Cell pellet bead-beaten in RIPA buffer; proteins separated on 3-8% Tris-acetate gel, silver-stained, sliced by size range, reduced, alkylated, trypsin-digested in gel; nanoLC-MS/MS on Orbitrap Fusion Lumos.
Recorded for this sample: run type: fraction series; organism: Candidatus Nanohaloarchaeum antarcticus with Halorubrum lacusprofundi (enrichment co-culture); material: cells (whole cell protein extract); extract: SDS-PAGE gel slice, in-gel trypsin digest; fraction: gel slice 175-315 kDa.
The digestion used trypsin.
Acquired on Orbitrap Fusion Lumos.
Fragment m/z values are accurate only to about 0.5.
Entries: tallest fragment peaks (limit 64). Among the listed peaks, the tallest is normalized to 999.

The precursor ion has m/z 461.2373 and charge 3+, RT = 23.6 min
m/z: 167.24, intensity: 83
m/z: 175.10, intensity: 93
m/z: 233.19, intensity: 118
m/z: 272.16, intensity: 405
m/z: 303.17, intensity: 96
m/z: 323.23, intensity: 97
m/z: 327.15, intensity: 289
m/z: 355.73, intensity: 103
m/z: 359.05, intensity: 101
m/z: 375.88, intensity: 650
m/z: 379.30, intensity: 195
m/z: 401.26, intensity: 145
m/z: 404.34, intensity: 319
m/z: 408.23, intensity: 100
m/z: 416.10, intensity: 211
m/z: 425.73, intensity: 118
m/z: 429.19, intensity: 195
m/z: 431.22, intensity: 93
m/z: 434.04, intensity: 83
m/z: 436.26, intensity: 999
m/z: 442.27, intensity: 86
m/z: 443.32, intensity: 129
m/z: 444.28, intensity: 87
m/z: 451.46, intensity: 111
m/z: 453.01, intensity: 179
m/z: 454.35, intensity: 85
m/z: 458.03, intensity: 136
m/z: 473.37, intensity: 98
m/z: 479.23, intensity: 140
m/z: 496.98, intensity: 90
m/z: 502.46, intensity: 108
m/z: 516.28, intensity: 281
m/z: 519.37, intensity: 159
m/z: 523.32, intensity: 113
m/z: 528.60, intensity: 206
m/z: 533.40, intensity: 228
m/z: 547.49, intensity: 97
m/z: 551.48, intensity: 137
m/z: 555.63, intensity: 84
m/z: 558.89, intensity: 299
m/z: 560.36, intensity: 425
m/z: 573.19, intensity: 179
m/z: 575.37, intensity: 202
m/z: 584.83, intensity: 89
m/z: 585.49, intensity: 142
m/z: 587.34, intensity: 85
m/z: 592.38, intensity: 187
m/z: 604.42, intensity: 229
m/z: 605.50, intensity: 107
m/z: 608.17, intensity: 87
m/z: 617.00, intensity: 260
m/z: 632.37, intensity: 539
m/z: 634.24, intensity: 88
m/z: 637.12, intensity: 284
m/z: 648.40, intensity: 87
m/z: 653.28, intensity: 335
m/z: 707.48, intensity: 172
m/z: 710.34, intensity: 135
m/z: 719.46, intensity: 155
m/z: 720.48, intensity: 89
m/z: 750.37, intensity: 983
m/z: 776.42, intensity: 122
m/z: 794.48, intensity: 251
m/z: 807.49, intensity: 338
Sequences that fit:
- [+57.0215]-HGALPVPHDEPR	50%
- H[+57.0215]GALPVPHDEPR	20%
- another sequence or form	30%
Localization is not certain.
Measured neutral mass: 1380.690 Da
Labelled peaks (top candidate):
m/z: 167.24, intensity: 83, ion: ?
m/z: 175.10, intensity: 93, ion: y1
m/z: 233.19, intensity: 118, ion: ?
m/z: 272.16, intensity: 405, ion: y2
m/z: 303.17, intensity: 96, ion: ?
m/z: 323.23, intensity: 97, ion: b3
m/z: 327.15, intensity: 289, ion: ?
m/z: 355.73, intensity: 103, ion: ?
m/z: 359.05, intensity: 101, ion: ?
m/z: 375.88, intensity: 650, ion: y6 2+
m/z: 379.30, intensity: 195, ion: ?
m/z: 401.26, intensity: 145, ion: y3
m/z: 404.34, intensity: 319, ion: ?
m/z: 408.23, intensity: 100, ion: ?
m/z: 416.10, intensity: 211, ion: ?
m/z: 425.73, intensity: 118, ion: ?
m/z: 429.19, intensity: 195, ion: ?
m/z: 431.22, intensity: 93, ion: ?
m/z: 434.04, intensity: 83, ion: b8 2+
m/z: 436.26, intensity: 999, ion: b4
m/z: 442.27, intensity: 86, ion: ?
m/z: 443.32, intensity: 129, ion: ?
m/z: 444.28, intensity: 87, ion: ?
m/z: 451.46, intensity: 111, ion: ?
m/z: 453.01, intensity: 179, ion: ?
m/z: 454.35, intensity: 85, ion: ?
m/z: 458.03, intensity: 136, ion: ?
m/z: 473.37, intensity: 98, ion: ?
m/z: 479.23, intensity: 140, ion: ?
m/z: 496.98, intensity: 90, ion: ?
m/z: 502.46, intensity: 108, ion: ?
m/z: 516.28, intensity: 281, ion: y4
m/z: 519.37, intensity: 159, ion: ?
m/z: 523.32, intensity: 113, ion: ?
m/z: 528.60, intensity: 206, ion: ?
m/z: 533.40, intensity: 228, ion: b5
m/z: 547.49, intensity: 97, ion: ?
m/z: 551.48, intensity: 137, ion: ?
m/z: 555.63, intensity: 84, ion: ?
m/z: 558.89, intensity: 299, ion: ?
m/z: 560.36, intensity: 425, ion: ?
m/z: 573.19, intensity: 179, ion: ?
m/z: 575.37, intensity: 202, ion: ?
m/z: 584.83, intensity: 89, ion: ?
m/z: 585.49, intensity: 142, ion: ?
m/z: 587.34, intensity: 85, ion: ?
m/z: 592.38, intensity: 187, ion: ?
m/z: 604.42, intensity: 229, ion: b11 2+
m/z: 605.50, intensity: 107, ion: ?
m/z: 608.17, intensity: 87, ion: ?
m/z: 617.00, intensity: 260, ion: ?
m/z: 632.37, intensity: 539, ion: b6
m/z: 634.24, intensity: 88, ion: ?
m/z: 637.12, intensity: 284, ion: ?
m/z: 648.40, intensity: 87, ion: ?
m/z: 653.28, intensity: 335, ion: y5
m/z: 707.48, intensity: 172, ion: ?
m/z: 710.34, intensity: 135, ion: ?
m/z: 719.46, intensity: 155, ion: ?
m/z: 720.48, intensity: 89, ion: ?
m/z: 750.37, intensity: 983, ion: y6
m/z: 776.42, intensity: 122, ion: ?
m/z: 794.48, intensity: 251, ion: ?
m/z: 807.49, intensity: 338, ion: ?